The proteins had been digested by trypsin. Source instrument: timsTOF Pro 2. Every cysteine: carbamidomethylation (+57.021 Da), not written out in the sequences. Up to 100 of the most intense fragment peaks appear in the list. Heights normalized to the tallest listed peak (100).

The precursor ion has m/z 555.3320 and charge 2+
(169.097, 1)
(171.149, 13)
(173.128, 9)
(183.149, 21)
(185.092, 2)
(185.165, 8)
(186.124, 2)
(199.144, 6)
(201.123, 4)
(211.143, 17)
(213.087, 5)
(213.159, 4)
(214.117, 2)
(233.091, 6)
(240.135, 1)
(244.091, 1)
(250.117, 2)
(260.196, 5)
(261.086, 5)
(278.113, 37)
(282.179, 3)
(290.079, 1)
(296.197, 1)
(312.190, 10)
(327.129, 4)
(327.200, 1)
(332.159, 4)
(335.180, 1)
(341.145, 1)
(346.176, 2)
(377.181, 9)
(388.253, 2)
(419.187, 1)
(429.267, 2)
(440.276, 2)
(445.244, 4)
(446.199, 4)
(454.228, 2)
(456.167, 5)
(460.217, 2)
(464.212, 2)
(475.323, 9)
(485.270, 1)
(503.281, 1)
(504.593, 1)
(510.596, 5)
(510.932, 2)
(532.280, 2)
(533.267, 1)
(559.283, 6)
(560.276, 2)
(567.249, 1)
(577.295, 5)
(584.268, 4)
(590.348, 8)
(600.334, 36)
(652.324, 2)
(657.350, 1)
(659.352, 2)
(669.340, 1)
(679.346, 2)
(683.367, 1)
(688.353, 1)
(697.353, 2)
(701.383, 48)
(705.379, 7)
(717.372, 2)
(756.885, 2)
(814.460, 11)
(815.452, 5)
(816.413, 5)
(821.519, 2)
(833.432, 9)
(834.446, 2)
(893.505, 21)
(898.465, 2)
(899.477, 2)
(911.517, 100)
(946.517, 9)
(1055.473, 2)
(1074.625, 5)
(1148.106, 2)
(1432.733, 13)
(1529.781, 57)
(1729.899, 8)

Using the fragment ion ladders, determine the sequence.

At charge 2+, a precursor m/z of 555.3320 gives a neutral mass of 1108.649 Da.

y ladder, starting at 19.018 for water plus a proton, read from the C-terminus:
y2 260.196: +241.178 = maybe K + L/I; order not shown
y3 388.253: +128.057 = Q
y4 503.281: +115.028 = D
y5 600.334: +97.053 = P
y6 701.383: +101.049 = T
y7 814.460: +113.077 = L/I
y8 911.517: +97.057 = P
Beyond the last y ion, up to the whole peptide (MH+): 198.14 = a gap consistent with V + V

b-ion series, N-terminus onward, starting at 1.007 (a proton):
b2 199.144: +198.137 = a gap consistent with V + V
b3 296.197: +97.053 = P

Combined: <gap 198.137>PLTPDQ<gap 241.178>. These steps give only the mass of each gap. Read L as L or I.

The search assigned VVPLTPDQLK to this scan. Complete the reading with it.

198.137: VV, 198.137 by calculation
241.178: LK, 241.179 by calculation
Whole peptide: calculated 1108.649 Da, measured 1108.649.

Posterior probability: 99%
Ion assignments:
* 171.15 = a2
* 183.15 = int(PL-CO)
* 185.09 = int(PD-CO)
* 199.14 = b2
* 211.14 = int(PL)
* 213.09 = int(PD)
* 244.09 = int(DQ)
* 260.20 = y2
* 296.20 = b3
* 312.19 = int(PLT)
* 341.15 = int(PDQ)
* 388.25 = y3
* 454.23 = int(PDQL)
* 485.27 = y4-H2O
* 503.28 = y4
* 600.33 = y5
* 652.32 = int(PLTPDQ)
* 683.37 = y6-H2O
* 701.38 = y6
* 814.46 = y7
* 833.43 = b8-NH3
* 893.51 = y8-H2O
* 911.52 = y8
* 946.52 = b9-NH3
Likely interfering peptide: YNVISLPDNEKIQDDSKLK (4+), giving b2 278.11, b3 377.18, y4 475.32, b5 577.30, y5 590.35, y6 705.38, y12 1432.73, y13 1529.78, y15 1729.90